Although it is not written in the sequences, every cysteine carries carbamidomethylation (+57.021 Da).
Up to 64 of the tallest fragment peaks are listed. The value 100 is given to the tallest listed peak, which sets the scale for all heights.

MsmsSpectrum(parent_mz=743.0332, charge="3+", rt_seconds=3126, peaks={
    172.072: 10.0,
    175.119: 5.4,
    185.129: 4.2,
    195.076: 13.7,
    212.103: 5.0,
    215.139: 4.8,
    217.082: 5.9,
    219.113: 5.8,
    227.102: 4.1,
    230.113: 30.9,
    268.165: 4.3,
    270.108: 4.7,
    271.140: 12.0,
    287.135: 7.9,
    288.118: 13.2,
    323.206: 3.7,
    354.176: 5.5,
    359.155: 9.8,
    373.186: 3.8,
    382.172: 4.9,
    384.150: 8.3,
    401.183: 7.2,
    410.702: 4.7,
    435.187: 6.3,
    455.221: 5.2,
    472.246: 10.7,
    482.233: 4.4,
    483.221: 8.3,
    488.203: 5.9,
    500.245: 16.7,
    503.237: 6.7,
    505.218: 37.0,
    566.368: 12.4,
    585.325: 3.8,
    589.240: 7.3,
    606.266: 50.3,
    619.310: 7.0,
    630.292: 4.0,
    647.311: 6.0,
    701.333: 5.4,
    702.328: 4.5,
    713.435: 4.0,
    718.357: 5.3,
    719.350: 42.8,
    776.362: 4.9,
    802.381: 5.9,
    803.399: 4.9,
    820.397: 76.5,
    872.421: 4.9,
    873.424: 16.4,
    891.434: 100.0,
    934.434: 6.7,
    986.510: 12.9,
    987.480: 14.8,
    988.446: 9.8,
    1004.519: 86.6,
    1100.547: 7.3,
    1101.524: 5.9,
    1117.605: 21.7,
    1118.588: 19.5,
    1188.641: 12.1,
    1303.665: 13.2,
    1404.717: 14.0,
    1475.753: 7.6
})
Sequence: not identified
Observed mass: 2226.078 Da

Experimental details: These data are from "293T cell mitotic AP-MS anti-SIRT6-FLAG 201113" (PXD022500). Origin (species): Homo sapiens. Recorded for this sample: strain: HEK293T; material: cells; treatment: paclitaxel (mitotic arrest); time: mitosis; medium: DMEM with 10% fetal bovine serum; extract: anti-FLAG immunoprecipitation, in-gel digest. Protein cleavage by trypsin. Mass spectrometer Q Exactive HF, fragmentation HCD.